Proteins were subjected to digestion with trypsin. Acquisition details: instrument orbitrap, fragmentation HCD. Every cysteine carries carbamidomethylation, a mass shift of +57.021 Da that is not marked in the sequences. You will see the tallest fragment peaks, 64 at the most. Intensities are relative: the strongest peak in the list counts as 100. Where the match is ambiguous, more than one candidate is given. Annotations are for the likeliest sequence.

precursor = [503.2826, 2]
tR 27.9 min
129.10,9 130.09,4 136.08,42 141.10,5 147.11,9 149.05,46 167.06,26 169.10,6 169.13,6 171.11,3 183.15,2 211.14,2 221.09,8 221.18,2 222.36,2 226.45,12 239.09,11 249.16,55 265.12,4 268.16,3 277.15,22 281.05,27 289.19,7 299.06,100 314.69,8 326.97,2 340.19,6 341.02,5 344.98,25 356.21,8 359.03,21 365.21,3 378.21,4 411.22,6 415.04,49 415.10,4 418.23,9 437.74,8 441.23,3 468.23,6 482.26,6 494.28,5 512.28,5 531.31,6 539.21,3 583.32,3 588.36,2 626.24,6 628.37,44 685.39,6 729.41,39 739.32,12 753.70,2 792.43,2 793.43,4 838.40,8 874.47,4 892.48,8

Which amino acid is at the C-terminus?
Lysine, K.

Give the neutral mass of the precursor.
1004.551 Da. Working: subtract the proton mass 1.00728 from the m/z, then multiply by 2.

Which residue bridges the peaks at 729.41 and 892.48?
The separation is 163.07, consistent with tyrosine (Y) at residue mass 163.06.

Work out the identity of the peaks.
129.10 → y1-H2O+
130.09 → y1-NH3+
136.08 → imm Y
147.11 → y1+
249.16 → a2+
277.15 → b2+
289.19 → y3+
314.69 → y6++
340.19 → internal PLE
356.21 → y7-H2O++
365.21 → y7++
378.21 → b3+
411.22 → internal PLEA
418.23 → y4+
437.74 → y8-H2O++
441.23 → internal TPLE
482.26 → internal PLEAA
494.28 → precursor-H2O++
531.31 → y5+
628.37 → y6+
729.41 → y7+
874.47 → y8-H2O+
892.48 → y8+

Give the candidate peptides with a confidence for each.
LYTPLEAAK (secure)

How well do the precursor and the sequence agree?
Since the calculated m/z is 503.2844, the error works out to -3.6 ppm.

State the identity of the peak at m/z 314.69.
m/z 314.69 is identified as y6++, representing the last 6 residues (PLEAAK), charge 2+.

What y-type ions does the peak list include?
y1, y3, y4, y5, y6, y7 and y8.

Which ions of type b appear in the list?
b2 and b3.